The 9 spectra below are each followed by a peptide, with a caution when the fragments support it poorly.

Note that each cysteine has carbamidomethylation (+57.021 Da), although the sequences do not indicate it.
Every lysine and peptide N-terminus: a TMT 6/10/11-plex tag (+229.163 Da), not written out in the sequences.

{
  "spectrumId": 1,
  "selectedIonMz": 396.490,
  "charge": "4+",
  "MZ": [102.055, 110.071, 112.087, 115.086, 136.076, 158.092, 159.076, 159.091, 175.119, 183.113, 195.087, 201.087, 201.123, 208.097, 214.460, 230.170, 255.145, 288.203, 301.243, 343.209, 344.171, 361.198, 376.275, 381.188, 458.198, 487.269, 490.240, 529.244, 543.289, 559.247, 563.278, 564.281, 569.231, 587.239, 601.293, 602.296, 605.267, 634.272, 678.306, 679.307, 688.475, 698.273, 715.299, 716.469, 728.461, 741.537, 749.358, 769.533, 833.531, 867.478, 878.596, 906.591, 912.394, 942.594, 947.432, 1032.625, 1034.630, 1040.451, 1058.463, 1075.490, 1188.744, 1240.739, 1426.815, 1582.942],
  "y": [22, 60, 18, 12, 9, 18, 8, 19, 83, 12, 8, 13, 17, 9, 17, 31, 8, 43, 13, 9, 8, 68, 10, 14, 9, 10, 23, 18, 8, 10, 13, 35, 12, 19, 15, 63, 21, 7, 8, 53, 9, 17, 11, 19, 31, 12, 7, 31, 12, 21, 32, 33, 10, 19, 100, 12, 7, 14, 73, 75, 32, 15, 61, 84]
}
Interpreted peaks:
y1+ +R 175.119
y3+ +AP 343.209
y5+ +AE 543.289
y8+ +PAR 867.478
b2+ +KE 716.469
b7+ 1240.739
y1-NH3+ 158.092
y2-NH3+ 255.145
a2+ 688.475
precursor+ 1582.942
imm E 102.055
imm R-NH3 112.087
whole tag 230.170
Candidates:
- KEPARAEAPR [highly likely]
Explained intensity: 22% | Backbone bonds with an ion: 4 of 9 | Observed mass: 1581.931 Da

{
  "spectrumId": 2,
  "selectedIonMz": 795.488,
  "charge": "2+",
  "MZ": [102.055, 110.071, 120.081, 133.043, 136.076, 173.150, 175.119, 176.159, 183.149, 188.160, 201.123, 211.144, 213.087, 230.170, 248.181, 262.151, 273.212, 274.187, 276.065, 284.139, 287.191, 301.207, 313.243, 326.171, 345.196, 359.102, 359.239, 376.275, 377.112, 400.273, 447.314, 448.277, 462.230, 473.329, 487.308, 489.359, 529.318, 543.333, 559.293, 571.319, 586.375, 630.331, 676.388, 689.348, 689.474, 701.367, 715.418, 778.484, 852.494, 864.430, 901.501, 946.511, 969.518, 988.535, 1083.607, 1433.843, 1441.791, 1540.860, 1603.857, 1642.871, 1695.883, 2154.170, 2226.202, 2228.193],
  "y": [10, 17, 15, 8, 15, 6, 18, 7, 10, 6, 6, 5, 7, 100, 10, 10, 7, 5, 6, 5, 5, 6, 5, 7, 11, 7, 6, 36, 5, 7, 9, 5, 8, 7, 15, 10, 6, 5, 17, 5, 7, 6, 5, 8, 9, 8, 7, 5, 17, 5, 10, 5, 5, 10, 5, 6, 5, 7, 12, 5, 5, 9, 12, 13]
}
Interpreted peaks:
y1+ +K 376.275
y2+ +L 489.359
y4+ +SI 689.474
b1+ +G 287.191
b2+ +L 400.273
b3+ +E 529.318
b4+ +C 689.348
b6+ +LV 901.501
b7+ +S 988.535
b8-H2O+ 1083.607
imm E 102.055
imm C(cam) 133.043
whole tag 230.170
Candidates:
- GLECLVSILK [almost certain]
Explained intensity: 35% | Backbone bonds with an ion: 8 of 9 | Observed mass: 1588.961 Da

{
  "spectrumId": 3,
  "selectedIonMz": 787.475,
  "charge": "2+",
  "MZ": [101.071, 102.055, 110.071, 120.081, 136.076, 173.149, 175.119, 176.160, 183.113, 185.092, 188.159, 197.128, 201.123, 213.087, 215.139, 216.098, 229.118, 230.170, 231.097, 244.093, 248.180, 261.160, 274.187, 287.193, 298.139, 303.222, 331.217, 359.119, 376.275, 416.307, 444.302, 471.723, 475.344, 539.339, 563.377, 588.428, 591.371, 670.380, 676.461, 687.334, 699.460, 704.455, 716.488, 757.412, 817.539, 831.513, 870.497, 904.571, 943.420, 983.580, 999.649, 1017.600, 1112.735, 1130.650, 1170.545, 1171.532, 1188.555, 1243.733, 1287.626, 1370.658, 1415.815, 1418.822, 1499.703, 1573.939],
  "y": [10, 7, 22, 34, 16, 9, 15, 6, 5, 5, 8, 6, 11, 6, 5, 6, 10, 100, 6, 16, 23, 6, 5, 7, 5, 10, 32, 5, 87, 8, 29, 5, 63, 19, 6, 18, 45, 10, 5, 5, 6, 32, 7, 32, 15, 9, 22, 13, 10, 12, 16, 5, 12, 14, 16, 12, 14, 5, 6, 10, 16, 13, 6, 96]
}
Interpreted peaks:
y1+ +K 376.275
y2+ +Y 539.339
y3+ +M 670.380
y4+ +S 757.412
y5+ +I 870.497
y6+ +I 983.580
y7+ +F 1130.650
y8+ +I 1243.733
b1+ +T 331.217
b2+ +I 444.302
b3+ +F 591.371
b4+ +I 704.455
b5+ +I 817.539
b6+ +S 904.571
b7-H2O+ 1017.600
a1+ 303.222
a2+ 416.307
a3+ 563.377
a4+ 676.461
precursor+ 1573.939
int IS-H2O 183.113
int IS 201.123
int IF 261.160
imm F 120.081
imm Y 136.076
whole tag 230.170
Candidates:
- TIFIISMYK [almost certain]
Explained intensity: 61% | Backbone bonds with an ion: 8 of 8 | Observed mass: 1572.935 Da

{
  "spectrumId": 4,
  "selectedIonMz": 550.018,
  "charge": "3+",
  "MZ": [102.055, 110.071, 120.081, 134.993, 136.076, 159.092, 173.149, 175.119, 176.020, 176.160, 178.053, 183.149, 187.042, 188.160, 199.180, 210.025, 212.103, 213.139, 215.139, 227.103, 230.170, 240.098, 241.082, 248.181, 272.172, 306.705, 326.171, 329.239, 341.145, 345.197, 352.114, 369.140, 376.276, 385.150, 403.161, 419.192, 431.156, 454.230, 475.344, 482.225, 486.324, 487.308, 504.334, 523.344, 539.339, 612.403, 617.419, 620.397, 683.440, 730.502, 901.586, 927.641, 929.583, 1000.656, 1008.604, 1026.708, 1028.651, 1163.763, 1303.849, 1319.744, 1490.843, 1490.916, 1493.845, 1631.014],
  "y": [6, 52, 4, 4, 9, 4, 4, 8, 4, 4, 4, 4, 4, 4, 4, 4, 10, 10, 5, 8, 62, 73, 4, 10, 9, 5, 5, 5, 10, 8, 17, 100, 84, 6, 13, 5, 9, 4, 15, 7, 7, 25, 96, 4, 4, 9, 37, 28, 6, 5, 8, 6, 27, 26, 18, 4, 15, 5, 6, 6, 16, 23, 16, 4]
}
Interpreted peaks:
y1+ +K 376.276
y2+ +F 523.344
y3+ +P 620.397
y7+ 1303.849
b1+ +D 345.197
b4+ +IKN 929.583
b5+ +V 1028.651
a4+ 901.586
a5+ 1000.656
imm F 120.081
whole tag 230.170
Candidates:
- DIKNVPFK [almost certain]
Explained intensity: 27% | Backbone bonds with an ion: 5 of 7 | Observed mass: 1647.032 Da

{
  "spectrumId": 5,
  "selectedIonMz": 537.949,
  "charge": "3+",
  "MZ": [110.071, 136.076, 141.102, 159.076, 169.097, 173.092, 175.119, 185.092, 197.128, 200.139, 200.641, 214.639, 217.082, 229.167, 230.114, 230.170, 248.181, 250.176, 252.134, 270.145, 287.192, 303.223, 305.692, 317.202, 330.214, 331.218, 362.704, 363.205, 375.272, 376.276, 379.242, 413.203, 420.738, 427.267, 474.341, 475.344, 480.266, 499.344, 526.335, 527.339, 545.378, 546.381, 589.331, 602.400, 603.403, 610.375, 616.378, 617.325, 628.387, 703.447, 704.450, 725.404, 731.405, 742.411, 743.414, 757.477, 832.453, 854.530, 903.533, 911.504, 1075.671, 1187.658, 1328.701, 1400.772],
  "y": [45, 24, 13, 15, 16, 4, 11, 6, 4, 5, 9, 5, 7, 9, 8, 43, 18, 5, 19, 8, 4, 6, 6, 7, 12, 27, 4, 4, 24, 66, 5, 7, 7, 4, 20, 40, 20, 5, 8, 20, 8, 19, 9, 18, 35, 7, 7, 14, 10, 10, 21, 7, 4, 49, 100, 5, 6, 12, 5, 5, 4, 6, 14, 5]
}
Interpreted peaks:
y1+ +R 175.119
y5+ 616.378
y6+ +D 731.405
y7+ +T 832.453
b1+ +S 317.202
b2+ +Y 480.266
b3+ +H 617.325
a3+ 589.331
imm H 110.071
imm Y 136.076
whole tag 230.170
Candidates:
- SYHYTDSLLQR [almost certain]
Explained intensity: 20% | Backbone bonds with an ion: 7 of 10 | Observed mass: 1610.825 Da

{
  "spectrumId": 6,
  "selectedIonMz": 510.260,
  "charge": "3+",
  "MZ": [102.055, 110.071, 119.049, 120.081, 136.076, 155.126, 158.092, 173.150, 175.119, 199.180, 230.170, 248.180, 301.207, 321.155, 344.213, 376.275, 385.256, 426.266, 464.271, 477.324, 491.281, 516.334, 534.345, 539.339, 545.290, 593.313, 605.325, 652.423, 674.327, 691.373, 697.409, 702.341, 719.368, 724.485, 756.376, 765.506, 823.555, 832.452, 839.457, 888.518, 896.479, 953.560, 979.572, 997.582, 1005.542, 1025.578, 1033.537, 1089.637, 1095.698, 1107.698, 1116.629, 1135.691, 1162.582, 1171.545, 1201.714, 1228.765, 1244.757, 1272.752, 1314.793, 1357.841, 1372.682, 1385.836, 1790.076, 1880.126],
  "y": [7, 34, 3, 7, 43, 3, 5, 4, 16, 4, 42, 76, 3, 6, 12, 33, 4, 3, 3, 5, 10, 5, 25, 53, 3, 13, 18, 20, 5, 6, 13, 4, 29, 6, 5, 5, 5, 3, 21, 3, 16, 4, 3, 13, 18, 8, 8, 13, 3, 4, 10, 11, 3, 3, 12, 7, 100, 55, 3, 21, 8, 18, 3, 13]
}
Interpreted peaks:
y1+ +R 175.119
y3+ +PI 385.256
y4+ +C 545.290
y5+ +E 674.327
b1+ +A 301.207
b2+ +Y 464.271
b3+ +E 593.313
b4+ +Y 756.376
y1-NH3+ 158.092
imm E 102.055
imm Y 136.076
whole tag 230.170
Candidates:
- AYEYVECPIR [highly likely]
Explained intensity: 16% | Backbone bonds with an ion: 8 of 9 | Observed mass: 1527.758 Da

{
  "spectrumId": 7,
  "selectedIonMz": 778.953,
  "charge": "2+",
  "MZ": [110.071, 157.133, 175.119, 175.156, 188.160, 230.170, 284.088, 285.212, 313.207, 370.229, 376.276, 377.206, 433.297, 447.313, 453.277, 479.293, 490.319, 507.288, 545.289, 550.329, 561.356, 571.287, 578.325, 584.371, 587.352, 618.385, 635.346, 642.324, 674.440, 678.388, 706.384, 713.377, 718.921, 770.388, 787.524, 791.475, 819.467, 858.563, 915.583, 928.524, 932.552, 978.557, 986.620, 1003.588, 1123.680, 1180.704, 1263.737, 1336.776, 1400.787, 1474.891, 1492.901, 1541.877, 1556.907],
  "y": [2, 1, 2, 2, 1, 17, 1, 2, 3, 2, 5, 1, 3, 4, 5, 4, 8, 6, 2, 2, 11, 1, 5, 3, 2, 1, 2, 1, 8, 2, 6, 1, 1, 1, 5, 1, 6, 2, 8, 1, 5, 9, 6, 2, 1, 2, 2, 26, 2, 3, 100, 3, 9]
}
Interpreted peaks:
y1+ +K 376.276
y2+ +G 433.297
y3+ +G 490.319
y4+ +A 561.356
y5+ +I 674.440
y6+ +I 787.524
y7+ +A 858.563
y8+ +G 915.583
y9+ +A 986.620
y10+ +H 1123.680
y11+ +G 1180.704
b1+ +M[+15.9949] 377.206
b3+ +GH 571.287
b4+ +A 642.324
b6+ +GA 770.388
b2-CH4SO+ 370.229
b3-CH4SO+ 507.288
b4-CH4SO+ 578.325
b5-CH4SO+ 635.346
b6-CH4SO+ 706.384
b7-CH4SO+ 819.467
b8-CH4SO+ 932.552
b9-CH4SO+ 1003.588
precursor+ 1556.907
imm H 110.071
whole tag 230.170
Candidates:
- M[+15.9949]GHAGAIIAGGK [almost certain]
Explained intensity: 41% | Backbone bonds with an ion: 11 of 11 | Observed mass: 1555.891 Da

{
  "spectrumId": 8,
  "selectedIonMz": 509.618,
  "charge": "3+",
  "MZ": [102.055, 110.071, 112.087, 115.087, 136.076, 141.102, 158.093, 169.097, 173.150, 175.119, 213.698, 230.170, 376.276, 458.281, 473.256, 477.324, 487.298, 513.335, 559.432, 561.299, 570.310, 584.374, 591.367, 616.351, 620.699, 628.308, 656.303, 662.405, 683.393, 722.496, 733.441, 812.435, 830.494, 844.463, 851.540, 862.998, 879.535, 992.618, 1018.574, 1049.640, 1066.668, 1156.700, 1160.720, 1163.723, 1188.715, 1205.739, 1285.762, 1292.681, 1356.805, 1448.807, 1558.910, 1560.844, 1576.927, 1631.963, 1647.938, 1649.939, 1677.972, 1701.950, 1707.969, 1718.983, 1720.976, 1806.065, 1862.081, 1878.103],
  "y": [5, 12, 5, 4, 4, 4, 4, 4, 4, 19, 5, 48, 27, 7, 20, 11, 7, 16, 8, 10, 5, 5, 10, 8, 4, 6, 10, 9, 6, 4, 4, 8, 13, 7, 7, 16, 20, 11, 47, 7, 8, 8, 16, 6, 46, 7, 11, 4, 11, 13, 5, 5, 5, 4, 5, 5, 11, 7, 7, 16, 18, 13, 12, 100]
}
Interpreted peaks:
y1+ +K 376.276
y2+ +H 513.335
y3+ +A 584.374
y5+ +EM 844.463
b3+ +GGE 473.256
b4+ +P 570.310
b5+ +L 683.393
b6+ +E 812.435
imm E 102.055
imm H 110.071
whole tag 230.170
Candidates:
- GGEPLEMAHK [highly likely]
Explained intensity: 20% | Backbone bonds with an ion: 7 of 9 | Observed mass: 1525.832 Da

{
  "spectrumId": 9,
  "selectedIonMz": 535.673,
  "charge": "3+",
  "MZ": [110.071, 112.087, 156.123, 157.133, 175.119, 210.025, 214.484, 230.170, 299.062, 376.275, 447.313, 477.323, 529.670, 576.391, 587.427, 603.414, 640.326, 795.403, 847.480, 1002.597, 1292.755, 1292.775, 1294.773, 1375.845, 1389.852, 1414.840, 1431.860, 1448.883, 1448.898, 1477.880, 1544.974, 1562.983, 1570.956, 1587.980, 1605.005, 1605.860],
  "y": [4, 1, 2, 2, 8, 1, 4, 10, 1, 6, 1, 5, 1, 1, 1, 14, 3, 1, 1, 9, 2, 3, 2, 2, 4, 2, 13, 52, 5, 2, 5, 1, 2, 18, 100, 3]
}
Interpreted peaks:
y1+ +R 175.119
y3+ +AK 603.414
b1+ +K 587.427
b5+ 1002.597
precursor-H2O+++ 529.670
precursor+ 1605.005
imm R-NH3 112.087
whole tag 230.170
Candidates:
- KVSNDAKR [more likely than not]
Observed mass: 1603.997 Da

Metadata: Organism(s): Homo sapiens. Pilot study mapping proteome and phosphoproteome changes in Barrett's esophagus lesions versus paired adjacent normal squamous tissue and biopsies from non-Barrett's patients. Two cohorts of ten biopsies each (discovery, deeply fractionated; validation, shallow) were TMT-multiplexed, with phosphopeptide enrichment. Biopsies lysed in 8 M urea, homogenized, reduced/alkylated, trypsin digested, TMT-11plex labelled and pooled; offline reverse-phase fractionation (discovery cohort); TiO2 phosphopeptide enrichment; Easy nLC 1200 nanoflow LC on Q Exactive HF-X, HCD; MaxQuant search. The proteins underwent trypsin digestion. Spectrometer: Q Exactive HF-X. Fragments with a clear isotope pattern were recalculated as singly charged ions.